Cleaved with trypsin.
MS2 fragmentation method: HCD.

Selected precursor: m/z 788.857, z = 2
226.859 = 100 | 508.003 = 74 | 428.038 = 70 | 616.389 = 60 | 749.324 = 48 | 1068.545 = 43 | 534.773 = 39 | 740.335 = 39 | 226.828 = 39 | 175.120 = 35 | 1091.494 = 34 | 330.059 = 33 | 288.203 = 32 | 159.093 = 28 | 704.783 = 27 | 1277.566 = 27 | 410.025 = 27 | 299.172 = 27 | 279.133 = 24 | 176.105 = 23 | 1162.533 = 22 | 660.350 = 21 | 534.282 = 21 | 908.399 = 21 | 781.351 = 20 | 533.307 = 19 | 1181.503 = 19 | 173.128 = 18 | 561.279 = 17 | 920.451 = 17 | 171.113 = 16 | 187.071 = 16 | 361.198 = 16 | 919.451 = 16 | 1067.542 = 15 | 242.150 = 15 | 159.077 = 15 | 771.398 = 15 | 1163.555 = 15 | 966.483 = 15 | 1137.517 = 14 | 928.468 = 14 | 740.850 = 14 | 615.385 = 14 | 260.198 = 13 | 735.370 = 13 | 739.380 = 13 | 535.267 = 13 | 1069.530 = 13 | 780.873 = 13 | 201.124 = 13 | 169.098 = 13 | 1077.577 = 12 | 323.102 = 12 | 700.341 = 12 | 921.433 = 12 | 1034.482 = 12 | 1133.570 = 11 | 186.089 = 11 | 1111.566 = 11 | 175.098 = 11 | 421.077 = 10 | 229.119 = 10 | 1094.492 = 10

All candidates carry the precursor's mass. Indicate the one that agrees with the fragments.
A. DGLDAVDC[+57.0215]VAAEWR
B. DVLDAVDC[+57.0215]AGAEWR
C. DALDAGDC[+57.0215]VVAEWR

It's C: DALDAGDC[+57.0215]VVAEWR.

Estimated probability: 0.99
Annotated peaks: a2 = 159.08 | immonium W = 159.09 | y1 = 175.12 | b2 = 187.07 | y2 = 361.20 | y4 = 561.28 | y5 = 660.35 | y7 = 919.45 | y7 M+1 = 920.45 | y8 = 1034.48 | y9 = 1091.49 | y10 = 1162.53 | y11 = 1277.57